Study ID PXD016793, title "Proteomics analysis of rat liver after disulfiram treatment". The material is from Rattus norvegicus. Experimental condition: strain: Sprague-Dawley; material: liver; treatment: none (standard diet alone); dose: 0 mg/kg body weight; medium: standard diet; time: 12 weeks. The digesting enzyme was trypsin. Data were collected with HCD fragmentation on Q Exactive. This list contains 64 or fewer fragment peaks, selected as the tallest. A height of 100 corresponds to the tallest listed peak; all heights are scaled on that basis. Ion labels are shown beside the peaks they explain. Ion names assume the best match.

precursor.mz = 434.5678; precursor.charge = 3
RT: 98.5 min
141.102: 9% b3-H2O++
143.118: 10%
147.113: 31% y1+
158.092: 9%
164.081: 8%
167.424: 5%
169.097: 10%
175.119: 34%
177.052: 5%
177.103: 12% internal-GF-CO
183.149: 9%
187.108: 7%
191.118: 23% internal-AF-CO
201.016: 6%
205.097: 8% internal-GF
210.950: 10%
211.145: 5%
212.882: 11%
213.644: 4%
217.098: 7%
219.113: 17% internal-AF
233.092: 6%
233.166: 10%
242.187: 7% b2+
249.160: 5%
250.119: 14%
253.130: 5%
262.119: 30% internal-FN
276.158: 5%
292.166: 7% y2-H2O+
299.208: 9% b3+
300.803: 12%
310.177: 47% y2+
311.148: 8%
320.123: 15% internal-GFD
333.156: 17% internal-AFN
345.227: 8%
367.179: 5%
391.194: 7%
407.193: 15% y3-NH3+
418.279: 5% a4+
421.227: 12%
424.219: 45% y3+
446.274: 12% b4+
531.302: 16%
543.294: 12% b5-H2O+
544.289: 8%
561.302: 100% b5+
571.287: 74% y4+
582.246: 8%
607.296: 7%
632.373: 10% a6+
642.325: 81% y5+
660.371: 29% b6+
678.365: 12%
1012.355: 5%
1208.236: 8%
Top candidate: KLGFDVAFNYK [99%]
Molecular formula: C63H92N14O16
Calculated mass: 1300.6816 Da
Cleavages seen: 9 of 10